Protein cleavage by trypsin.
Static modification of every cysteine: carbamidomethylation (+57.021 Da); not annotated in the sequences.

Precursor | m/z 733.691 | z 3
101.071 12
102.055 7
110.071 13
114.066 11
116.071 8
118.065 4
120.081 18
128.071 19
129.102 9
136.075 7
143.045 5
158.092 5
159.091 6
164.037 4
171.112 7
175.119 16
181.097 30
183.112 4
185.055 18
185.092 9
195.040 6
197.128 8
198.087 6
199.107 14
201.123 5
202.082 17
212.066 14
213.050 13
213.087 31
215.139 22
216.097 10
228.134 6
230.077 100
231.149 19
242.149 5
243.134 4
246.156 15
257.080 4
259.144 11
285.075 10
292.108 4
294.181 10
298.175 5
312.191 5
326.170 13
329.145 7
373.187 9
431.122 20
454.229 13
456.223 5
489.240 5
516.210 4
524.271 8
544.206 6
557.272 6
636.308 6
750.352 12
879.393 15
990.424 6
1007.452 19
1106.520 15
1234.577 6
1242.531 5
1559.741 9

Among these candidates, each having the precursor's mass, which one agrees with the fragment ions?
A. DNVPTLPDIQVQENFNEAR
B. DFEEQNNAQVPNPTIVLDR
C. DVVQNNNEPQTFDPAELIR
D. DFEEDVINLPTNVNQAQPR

DNVPTLPDIQVQENFNEAR, choice A.

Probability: 0.99
Ions assigned:
- 101.071: Q immonium
- 102.055: E immonium
- 120.081: F immonium
- 158.092: y1-NH3
- 175.119: y1
- 202.082: a2
- 212.066: b2-H2O
- 213.050: b2-NH3
- 230.077: b2
- 246.156: y2
- 294.181: internal PTL-H2O
- 298.175: internal VPT
- 312.191: internal PTL
- 326.170: internal LPD
- 329.145: b3
- 454.229: internal PDIQ
- 489.240: y4
- 524.271: internal PTLPD
- 636.308: y5
- 750.352: y6
- 879.393: y7
- 990.424: y8-NH3
- 1007.452: y8
- 1106.520: y9
- 1234.577: y10
- 1559.741: y13